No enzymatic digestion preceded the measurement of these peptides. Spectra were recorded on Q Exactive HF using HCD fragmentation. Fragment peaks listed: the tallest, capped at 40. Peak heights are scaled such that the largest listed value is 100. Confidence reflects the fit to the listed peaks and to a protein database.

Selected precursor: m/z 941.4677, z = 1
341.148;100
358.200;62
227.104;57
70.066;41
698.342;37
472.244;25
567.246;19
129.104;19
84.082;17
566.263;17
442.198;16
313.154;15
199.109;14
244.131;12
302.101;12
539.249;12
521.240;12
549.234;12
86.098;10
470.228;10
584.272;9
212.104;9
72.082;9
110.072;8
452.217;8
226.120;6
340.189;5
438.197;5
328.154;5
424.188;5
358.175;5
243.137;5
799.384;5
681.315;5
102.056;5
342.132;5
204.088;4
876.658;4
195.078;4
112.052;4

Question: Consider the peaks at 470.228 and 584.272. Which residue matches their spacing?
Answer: The gap comes to 114.044. The residue that fits is asparagine (N), residue mass 114.043.

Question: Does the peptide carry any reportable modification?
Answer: No.

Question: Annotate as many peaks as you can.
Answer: 358.20 y3; 472.24 y4; 698.34 y6; 799.38 y7; 244.13 b3; 470.23 b5; 584.27 b6; 243.14 y2-H2O; 340.19 y3-H2O; 452.22 b5-H2O; 566.26 b6-H2O; 567.25 b6-NH3; 199.11 int TP; 212.10 int NP; 227.10 int PE; 328.15 int TPE; 341.15 int PEN; 438.20 int PENP; 442.20 int TPEN; 70.07 imm P; 86.10 imm L/I; 102.06 imm E

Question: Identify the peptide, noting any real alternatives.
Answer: AATPENPEI - near certain, 99%

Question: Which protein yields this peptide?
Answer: c-Myc-binding protein (MYCBP, Q99417), residues 54 to 62.

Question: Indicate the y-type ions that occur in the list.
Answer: y3, y4, y6 and y7.

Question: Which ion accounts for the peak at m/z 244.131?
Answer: You are looking at b3 at m/z 244.131, which corresponds to the first 3 residues (AAT), charge 1+.

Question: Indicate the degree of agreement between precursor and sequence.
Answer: That is an error of +10.9 ppm, since the calculated m/z is 941.4575.